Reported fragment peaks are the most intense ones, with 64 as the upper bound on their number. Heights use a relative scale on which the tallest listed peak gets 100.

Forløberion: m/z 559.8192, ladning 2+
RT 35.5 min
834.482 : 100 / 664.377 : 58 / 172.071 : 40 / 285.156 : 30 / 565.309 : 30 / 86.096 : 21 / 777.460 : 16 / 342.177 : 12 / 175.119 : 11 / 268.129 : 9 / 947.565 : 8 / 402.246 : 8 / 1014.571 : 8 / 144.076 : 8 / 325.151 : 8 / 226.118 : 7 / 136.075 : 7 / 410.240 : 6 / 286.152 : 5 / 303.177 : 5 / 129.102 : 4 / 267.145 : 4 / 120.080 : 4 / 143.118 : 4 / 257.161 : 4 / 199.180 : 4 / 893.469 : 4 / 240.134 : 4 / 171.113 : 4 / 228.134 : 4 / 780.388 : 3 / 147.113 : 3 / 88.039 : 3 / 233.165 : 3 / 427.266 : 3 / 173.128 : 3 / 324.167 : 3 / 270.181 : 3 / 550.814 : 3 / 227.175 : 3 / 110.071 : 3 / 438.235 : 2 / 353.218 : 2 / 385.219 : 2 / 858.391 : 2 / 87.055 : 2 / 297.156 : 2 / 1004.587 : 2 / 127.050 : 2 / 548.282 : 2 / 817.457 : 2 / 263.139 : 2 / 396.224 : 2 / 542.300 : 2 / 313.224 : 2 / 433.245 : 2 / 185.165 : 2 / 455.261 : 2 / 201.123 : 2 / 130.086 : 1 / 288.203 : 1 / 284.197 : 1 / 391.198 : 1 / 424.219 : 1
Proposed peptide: NGLGIVYVQR (very strong)
Modifications: none
Chemical formula: C50H83N15O14
Backbone bonds with an ion: 9 of 9
Neutral mass: 1117.624 Da
What each peak is: 86.096: imm. L/I; 87.055: a1; 136.075: imm. Y; 143.118: int GL-CO; 144.076: a2; 171.113: int GL; 172.071: b2; 175.119: y1; 228.134: int VQ; 257.161: a3; 263.139: int VY; 267.145: b3-H2O; 268.129: b3-NH3; 270.181: int GIV; 284.197: int LGI; 285.156: b3; 286.152: y2-NH3; 303.177: y2; 324.167: b4-H2O; 325.151: b4-NH3; 342.177: b4; 385.219: y3-NH3; 391.198: int YVQ; 402.246: y3; 427.266: a5; 433.245: int GIVY; 438.235: b5-NH3; 455.261: b5; 548.282: y4-NH3; 550.814: prec-H2O 2+; 565.309: y4; 664.377: y5; 777.460: y6; 817.457: y7-NH3; 834.482: y7; 947.565: y8; 1004.587: y9

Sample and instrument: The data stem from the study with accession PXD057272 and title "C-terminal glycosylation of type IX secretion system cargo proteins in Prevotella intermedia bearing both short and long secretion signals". The sample derives from Prevotella intermedia ATCC 25611 = DSM 20706. Conditions of this sample: strain: ATCC 25611; medium: brain-heart infusion and tryptic soy broth with hemin, vitamin K and cysteine; time: 24 h growth. Cleaved with trypsin. The peptides were measured on Orbitrap Fusion Lumos.